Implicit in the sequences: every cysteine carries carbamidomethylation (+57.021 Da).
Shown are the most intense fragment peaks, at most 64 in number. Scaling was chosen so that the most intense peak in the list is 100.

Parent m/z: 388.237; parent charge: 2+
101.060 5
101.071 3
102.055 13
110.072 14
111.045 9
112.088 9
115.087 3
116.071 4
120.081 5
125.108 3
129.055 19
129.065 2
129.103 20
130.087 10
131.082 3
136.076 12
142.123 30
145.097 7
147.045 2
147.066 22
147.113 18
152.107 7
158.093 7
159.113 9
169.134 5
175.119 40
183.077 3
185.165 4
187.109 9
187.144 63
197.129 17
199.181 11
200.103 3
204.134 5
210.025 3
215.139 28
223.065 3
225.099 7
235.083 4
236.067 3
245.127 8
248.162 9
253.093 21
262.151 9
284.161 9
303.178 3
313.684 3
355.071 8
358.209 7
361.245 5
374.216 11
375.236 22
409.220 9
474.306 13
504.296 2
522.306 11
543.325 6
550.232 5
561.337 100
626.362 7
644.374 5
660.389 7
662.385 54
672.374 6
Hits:
  ITSVISR (0.99)
Theoretical neutral mass: 774.4600 Da
Matched intensity: 53%
Bond coverage: 6 of 6
Source protein: Msx2-interacting protein (SPEN, Q96T58)
Position in protein: 2618-2624
Protein's organism: Homo sapiens
Measured neutral mass: 774.459 Da
Residues the ladder does not order: none
Peak annotations:
101.060 5 unassigned
101.071 3 unassigned
102.055 13 unassigned
110.072 14 unassigned
111.045 9 unassigned
112.088 9 imm. R-NH3
115.087 3 unassigned
116.071 4 unassigned
120.081 5 unassigned
125.108 3 unassigned
129.055 19 unassigned
129.065 2 unassigned
129.103 20 unassigned
130.087 10 unassigned
131.082 3 unassigned
136.076 12 unassigned
142.123 30 unassigned
145.097 7 unassigned
147.045 2 unassigned
147.066 22 unassigned
147.113 18 unassigned
152.107 7 unassigned
158.093 7 y1-NH3
159.113 9 SV-CO internal
169.134 5 unassigned
175.119 40 y1
183.077 3 unassigned
185.165 4 unassigned
187.109 9 SV internal
187.144 63 a2
197.129 17 b2-H2O
199.181 11 unassigned
200.103 3 unassigned
204.134 5 unassigned
210.025 3 unassigned
215.139 28 b2
223.065 3 unassigned
225.099 7 unassigned
235.083 4 unassigned
236.067 3 unassigned
245.127 8 y2-NH3
248.162 9 unassigned
253.093 21 unassigned
262.151 9 y2
284.161 9 b3-H2O
303.178 3 unassigned
313.684 3 unassigned
355.071 8 unassigned
358.209 7 y3-NH3
361.245 5 unassigned
374.216 11 unassigned
375.236 22 y3
409.220 9 unassigned
474.306 13 y4
504.296 2 unassigned
522.306 11 unassigned
543.325 6 y5-H2O
550.232 5 unassigned
561.337 100 y5
626.362 7 unassigned
644.374 5 y6-H2O
660.389 7 unassigned
662.385 54 y6
672.374 6 unassigned

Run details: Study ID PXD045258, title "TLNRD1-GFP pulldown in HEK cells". Taxon: Homo sapiens. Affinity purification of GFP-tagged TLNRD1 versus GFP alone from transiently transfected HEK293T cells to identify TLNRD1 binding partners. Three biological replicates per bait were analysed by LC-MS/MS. The sample: strain: HEK293T; material: cell lysate; genotype: transient expression of GFP; treatment: GFP bait (control); medium: DMEM with 10% fetal bovine serum; extract: GFP-Trap pulldown. Enzymatic digestion was performed using trypsin. Acquisition details: instrument Orbitrap Fusion Lumos, fragmentation HCD.